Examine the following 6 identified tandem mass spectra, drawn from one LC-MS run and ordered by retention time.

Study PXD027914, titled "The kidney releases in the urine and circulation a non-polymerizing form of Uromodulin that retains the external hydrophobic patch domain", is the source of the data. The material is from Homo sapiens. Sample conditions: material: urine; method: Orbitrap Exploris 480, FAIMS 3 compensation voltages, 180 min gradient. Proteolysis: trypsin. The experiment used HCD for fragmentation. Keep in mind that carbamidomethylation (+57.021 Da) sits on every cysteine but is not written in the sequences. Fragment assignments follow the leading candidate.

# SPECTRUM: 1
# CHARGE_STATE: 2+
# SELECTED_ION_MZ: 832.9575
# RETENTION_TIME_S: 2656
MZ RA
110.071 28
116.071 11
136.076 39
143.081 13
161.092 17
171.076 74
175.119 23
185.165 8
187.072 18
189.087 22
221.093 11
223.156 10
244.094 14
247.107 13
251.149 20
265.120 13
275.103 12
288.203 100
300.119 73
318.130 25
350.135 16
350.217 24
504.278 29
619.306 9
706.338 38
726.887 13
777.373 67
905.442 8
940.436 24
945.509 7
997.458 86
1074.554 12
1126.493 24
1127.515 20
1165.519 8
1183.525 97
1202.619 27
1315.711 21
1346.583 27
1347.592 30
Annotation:
y1: 175.12
y8: 945.51
y9: 1074.55
y10: 1202.62
y11: 1315.71
y12++: 726.89
b3: 350.22
a2: 185.17
immonium H: 110.07
Possible peptides: {"VLHLQENNIQTISR": 0.90}
Mods: none
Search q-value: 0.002
Protein: Leucine-rich repeat transmembrane protein FLRT2 (FLRT2, O43155)

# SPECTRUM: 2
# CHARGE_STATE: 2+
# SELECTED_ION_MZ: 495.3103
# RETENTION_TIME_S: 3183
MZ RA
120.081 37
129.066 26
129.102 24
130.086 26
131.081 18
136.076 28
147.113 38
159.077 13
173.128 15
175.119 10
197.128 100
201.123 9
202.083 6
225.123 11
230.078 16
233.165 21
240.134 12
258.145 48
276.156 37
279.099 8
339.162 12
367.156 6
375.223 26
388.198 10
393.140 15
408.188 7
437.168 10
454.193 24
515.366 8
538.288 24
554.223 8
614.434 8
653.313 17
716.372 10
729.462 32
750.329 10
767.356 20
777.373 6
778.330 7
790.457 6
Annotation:
y1: 175.12
y4: 515.37
y5: 614.43
y6: 729.46
a2: 233.17
immonium F: 120.08
Possible peptides: {"FLDVVLKR": 0.98}
Mods: none
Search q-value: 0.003
Protein: FRAS1-related extracellular matrix protein 2 (FREM2, Q5SZK8)

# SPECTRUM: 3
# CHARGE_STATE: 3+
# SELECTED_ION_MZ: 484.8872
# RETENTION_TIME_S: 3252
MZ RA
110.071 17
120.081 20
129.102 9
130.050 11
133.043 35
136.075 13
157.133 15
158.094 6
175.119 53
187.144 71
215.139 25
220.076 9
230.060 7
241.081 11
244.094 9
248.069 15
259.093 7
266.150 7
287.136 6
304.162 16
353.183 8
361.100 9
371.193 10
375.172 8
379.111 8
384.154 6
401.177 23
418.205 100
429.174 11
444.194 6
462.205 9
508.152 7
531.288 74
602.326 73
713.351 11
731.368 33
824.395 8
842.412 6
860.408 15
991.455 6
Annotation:
y1: 175.12
y2: 304.16
y3: 418.21
y4: 531.29
y4++: 266.15
y5: 602.33
y6: 731.37
y7: 860.41
y8: 991.46
b2: 215.14
b3: 375.17
b4: 462.21
y1-NH3: 158.09
y2-NH3: 287.14
y3-NH3: 401.18
y6-H2O: 713.35
b4-H2O: 444.19
a2: 187.14
CS-CO internal: 220.08
CS-H2O internal: 230.06
EE-H2O internal: 241.08
NE internal: 244.09
CS internal: 248.07
EE internal: 259.09
CSM-H2O internal: 361.10
CSM internal: 379.11
CSME internal: 508.15
immonium C(cam): 133.04
Possible peptides: {"TLCSMEEAINER": 0.99}
Mods: only the fixed ones
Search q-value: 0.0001
Protein: Resistin (RETN, Q9HD89)

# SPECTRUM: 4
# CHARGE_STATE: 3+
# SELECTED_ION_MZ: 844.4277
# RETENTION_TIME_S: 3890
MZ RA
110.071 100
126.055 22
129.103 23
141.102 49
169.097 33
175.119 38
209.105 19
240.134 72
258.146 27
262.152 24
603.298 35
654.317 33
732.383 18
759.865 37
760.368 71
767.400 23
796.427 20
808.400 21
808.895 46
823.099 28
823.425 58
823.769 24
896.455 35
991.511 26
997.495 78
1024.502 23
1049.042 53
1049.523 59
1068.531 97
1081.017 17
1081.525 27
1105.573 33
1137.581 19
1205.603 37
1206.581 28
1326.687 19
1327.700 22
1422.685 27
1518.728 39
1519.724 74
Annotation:
y1: 175.12
y6: 654.32
y7: 767.40
y8: 896.46
y9: 997.50
y10: 1068.53
y11: 1205.60
y11++: 603.30
y19++: 1081.02
y20++: 1137.58
b3: 258.15
b12: 1326.69
b13++: 732.38
y20-CH4SO++: 1105.57
b3-H2O: 240.13
b19-H2O++: 1024.50
prec-CH4SO+++: 823.10
HA internal: 209.11
immonium H: 110.07
y19++ 13C: 1081.53
b12 13C: 1327.70
Possible peptides: {"GSILDAM[+15.9949]RPQQLHATEITSSGFR": 0.90}
Mods: oxidation on M7
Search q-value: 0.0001
Protein: von Willebrand factor A domain-containing protein 1 (VWA1, Q6PCB0)

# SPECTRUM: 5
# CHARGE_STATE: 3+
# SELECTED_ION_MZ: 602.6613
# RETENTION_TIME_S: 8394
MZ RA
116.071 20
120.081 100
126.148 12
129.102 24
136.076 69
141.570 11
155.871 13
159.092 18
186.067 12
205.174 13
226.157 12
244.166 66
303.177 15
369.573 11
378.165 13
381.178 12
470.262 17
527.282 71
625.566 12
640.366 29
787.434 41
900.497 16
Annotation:
y2: 244.17
y4: 470.26
y5: 527.28
y6: 640.37
y7: 787.43
y1-H2O: 129.10
y2-H2O: 226.16
DVY internal: 378.17
GPEP internal: 381.18
immonium F: 120.08
immonium Y: 136.08
Possible peptides: {"STGGILDVYIFLGPEPK": 0.90}
Mods: none
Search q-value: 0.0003
Protein: Lysosomal alpha-glucosidase (GAA, P10253)

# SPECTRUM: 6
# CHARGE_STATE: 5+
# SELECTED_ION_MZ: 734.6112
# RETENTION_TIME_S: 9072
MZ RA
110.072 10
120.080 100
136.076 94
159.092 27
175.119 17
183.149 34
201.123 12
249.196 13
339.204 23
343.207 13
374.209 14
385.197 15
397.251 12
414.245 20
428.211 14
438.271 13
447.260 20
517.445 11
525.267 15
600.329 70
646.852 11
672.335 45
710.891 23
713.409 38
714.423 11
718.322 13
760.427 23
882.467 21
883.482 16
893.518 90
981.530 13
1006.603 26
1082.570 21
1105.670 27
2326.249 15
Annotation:
y3: 397.25
y8: 893.52
y8++: 447.26
y9: 1006.60
y10: 1105.67
b4: 428.21
b5: 525.27
b6: 672.34
b8: 882.47
PLQ internal: 339.20
PLY internal: 374.21
PLQV internal: 438.27
immonium H: 110.07
immonium F: 120.08
immonium Y: 136.08
Possible peptides: {"LAQDPFPLYPGEVLEKDITPLQVVLPNTALHLK": 0.90}
Mods: none
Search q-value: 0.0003
Protein: Major vault protein (MVP, Q14764)